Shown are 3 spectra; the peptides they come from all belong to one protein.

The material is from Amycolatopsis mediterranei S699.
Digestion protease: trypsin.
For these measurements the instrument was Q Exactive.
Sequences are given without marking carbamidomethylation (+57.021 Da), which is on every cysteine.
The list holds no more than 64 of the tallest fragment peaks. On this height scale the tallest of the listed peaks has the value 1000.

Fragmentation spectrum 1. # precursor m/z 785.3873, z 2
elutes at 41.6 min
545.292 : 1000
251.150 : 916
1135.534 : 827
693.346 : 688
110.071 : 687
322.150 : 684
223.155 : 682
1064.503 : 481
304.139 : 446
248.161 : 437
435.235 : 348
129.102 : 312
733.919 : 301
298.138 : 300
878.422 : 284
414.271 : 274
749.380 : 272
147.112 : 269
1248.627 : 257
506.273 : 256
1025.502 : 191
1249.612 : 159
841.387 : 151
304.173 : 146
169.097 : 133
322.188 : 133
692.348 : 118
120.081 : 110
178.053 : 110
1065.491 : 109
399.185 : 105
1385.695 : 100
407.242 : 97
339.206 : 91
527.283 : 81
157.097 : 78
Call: SPHLAWEGFPAETK, probability 0.99
Interpreted peaks:
* 147.112 = y1
* 248.161 = y2
* 545.292 = y5
* 749.380 = y7
* 1064.503 = y9
* 1135.534 = y10
* 1248.627 = y11
* 1385.695 = y12
* 693.346 = y12++
* 322.150 = b3
* 435.235 = b4
* 506.273 = b5
* 692.348 = b6
* 878.422 = b8
* 129.102 = y1-H2O
* 527.283 = y5-H2O
* 304.139 = b3-H2O
* 157.097 = a2
* 407.242 = a4
* 169.097 = internal PA
* 223.155 = internal HL-CO
* 251.150 = internal HL
* 298.138 = internal PAE
* 322.188 = internal HLA
* 399.185 = internal PAET
* 110.071 = immonium H
* 120.081 = immonium F

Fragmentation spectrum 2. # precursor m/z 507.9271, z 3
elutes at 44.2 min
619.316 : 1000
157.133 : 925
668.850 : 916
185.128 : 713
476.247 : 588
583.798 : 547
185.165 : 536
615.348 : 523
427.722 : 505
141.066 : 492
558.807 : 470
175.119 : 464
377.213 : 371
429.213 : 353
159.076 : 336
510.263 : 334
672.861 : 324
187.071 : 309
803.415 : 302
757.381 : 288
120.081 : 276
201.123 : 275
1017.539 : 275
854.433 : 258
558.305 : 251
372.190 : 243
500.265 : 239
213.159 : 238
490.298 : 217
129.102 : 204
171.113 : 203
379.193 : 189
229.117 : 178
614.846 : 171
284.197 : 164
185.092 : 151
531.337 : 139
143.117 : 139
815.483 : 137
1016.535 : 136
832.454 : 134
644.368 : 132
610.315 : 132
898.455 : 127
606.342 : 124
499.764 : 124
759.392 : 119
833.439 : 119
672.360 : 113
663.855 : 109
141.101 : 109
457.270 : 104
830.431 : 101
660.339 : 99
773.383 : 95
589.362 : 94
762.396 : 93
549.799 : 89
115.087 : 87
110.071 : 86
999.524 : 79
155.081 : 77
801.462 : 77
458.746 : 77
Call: [Gln->pyro-Glu]-QFLGAAPPPGHGPHR, probability 0.99
Interpreted peaks:
* 175.119 = y1
* 660.339 = y6
* 757.381 = y7
* 379.193 = y7++
* 854.433 = y8
* 427.722 = y8++
* 476.247 = y9++
* 372.190 = b3
* 429.213 = b4
* 110.071 = immonium H
* 120.081 = immonium F

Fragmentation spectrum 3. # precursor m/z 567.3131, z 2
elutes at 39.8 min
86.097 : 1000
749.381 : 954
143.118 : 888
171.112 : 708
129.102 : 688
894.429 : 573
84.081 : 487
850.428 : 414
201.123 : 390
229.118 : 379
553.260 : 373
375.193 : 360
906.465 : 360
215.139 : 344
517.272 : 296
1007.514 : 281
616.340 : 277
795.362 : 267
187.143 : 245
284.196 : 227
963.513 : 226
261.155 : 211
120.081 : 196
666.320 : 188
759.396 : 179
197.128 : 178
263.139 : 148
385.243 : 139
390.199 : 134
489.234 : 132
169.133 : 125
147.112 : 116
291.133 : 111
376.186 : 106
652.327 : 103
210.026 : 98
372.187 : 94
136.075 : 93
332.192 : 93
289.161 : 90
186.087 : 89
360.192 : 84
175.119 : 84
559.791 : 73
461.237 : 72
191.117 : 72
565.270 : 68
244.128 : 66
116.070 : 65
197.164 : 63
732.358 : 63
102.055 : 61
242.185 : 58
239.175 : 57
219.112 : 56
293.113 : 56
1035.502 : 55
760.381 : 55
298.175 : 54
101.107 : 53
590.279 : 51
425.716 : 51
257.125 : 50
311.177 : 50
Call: AVITPVYENK, probability 0.99
Interpreted peaks:
* 147.112 = y1
* 261.155 = y2
* 390.199 = y3
* 553.260 = y4
* 652.327 = y5
* 749.381 = y6
* 375.193 = y6++
* 850.428 = y7
* 425.716 = y7++
* 963.513 = y8
* 171.112 = b2
* 284.196 = b3
* 385.243 = b4
* 129.102 = y1-H2O
* 244.128 = y2-NH3
* 372.187 = y3-H2O
* 732.358 = y6-NH3
* 143.118 = a2
* 169.133 = internal PV-CO
* 187.143 = internal IT-CO
* 197.128 = internal PV
* 215.139 = internal IT
* 263.139 = internal VY
* 293.113 = internal YE
* 298.175 = internal TPV
* 360.192 = internal PVY
* 461.237 = internal TPVY
* 489.234 = internal PVYE
* 84.081 = immonium K-NH3
* 86.097 = immonium L/I
* 101.107 = immonium K
* 102.055 = immonium E
* 136.075 = immonium Y
Probably co-isolated: KLVETFENR (2+, m/z 568.31): y1 175.119, b2 242.185, y2 289.161, y4 565.270, y5 666.320, y6 795.362, y7 894.429, y8 1007.514

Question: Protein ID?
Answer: Phosphatidylethanolamine-binding protein (RAM_47020, A0A9R0P7W6).

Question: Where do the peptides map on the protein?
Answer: SPHLAWEGFPAETK (47-60), QFLGAAPPPGHGPHR (117-131), AVITPVYENK (167-176).

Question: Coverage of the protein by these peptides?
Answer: 22% coverage, from 39 of 177 residues.